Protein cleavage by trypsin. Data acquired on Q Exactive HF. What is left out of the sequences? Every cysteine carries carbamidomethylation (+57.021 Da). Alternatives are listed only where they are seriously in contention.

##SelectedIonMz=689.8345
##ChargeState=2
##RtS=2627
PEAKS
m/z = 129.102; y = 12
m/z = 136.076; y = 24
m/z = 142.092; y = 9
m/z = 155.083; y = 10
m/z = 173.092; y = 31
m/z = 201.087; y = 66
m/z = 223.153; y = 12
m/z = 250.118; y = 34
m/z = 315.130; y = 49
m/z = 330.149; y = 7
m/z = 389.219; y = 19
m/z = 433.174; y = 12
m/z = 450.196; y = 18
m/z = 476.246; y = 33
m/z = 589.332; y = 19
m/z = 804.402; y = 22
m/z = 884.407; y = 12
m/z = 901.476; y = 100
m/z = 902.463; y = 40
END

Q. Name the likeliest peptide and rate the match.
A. AENYPSQLSGGQK (confident)

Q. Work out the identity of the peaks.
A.
129.102: y_1-H2O
136.076: immonium Y
173.092: a_2
201.087: b_2
315.130: b_3
389.219: y_4
476.246: y_5
589.332: y_6
901.476: y_9

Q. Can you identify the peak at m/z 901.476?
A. For m/z 901.476, the assignment is y_9: the last 9 residues (PSQLSGGQK), charge 1+.